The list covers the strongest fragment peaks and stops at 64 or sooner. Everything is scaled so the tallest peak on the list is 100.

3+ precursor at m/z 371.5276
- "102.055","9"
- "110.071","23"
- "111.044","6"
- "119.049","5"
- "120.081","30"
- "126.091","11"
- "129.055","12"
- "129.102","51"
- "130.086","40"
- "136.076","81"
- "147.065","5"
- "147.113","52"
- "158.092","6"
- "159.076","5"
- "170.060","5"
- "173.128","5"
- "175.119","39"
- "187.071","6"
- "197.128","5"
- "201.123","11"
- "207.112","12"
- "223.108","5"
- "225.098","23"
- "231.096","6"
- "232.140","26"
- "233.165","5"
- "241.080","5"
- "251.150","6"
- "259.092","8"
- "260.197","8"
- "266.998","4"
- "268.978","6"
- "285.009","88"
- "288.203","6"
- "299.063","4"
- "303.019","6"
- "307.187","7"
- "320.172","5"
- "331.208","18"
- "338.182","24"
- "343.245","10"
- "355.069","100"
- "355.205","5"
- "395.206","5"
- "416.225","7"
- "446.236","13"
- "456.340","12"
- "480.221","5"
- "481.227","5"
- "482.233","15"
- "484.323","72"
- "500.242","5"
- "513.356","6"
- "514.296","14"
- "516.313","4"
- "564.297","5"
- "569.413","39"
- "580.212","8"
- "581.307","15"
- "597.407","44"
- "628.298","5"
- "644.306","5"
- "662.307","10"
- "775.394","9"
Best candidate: LSHISEDVGR
Posterior probability: 99%
Modified residues: none; Monoisotopic mass: 1111.5622 Da; Backbone bonds with an ion: 8 of 9; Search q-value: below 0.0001; Precursor neutral mass: 1111.561 Da; Residues the ladder does not order: S5-E6
Ion assignments:
- "102.055","9" (E immonium)
- "110.071","23" (H immonium)
- "111.044","6" (?)
- "119.049","5" (?)
- "120.081","30" (?)
- "126.091","11" (?)
- "129.055","12" (?)
- "129.102","51" (?)
- "130.086","40" (?)
- "136.076","81" (?)
- "147.065","5" (?)
- "147.113","52" (?)
- "158.092","6" (y(1)-NH3)
- "159.076","5" (?)
- "170.060","5" (?)
- "173.128","5" (a(2))
- "175.119","39" (y(1))
- "187.071","6" (?)
- "197.128","5" (?)
- "201.123","11" (b(2))
- "207.112","12" (?)
- "223.108","5" (?)
- "225.098","23" (?)
- "231.096","6" (?)
- "232.140","26" (y(2))
- "233.165","5" (?)
- "241.080","5" (?)
- "251.150","6" (?)
- "259.092","8" (?)
- "260.197","8" (?)
- "266.998","4" (?)
- "268.978","6" (?)
- "285.009","88" (?)
- "288.203","6" (?)
- "299.063","4" (?)
- "303.019","6" (?)
- "307.187","7" (?)
- "320.172","5" (b(3)-H2O)
- "331.208","18" (y(3))
- "338.182","24" (b(3))
- "343.245","10" (?)
- "355.069","100" (?)
- "355.205","5" (?)
- "395.206","5" (?)
- "416.225","7" (?)
- "446.236","13" (y(4))
- "456.340","12" (?)
- "480.221","5" (?)
- "481.227","5" (?)
- "482.233","15" (?)
- "484.323","72" (?)
- "500.242","5" (y(9)^2)
- "513.356","6" (?)
- "514.296","14" (?)
- "516.313","4" (?)
- "564.297","5" (?)
- "569.413","39" (?)
- "580.212","8" (?)
- "581.307","15" (?)
- "597.407","44" (?)
- "628.298","5" (?)
- "644.306","5" (?)
- "662.307","10" (y(6))
- "775.394","9" (y(7))

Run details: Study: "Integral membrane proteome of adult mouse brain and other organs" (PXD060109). The sample analysed here came from Mus musculus. Conditions of this sample: genotype: wild type; material: spleen; extract: integral membrane fraction (carbonate-extracted); time: adult. Proteolysis: trypsin.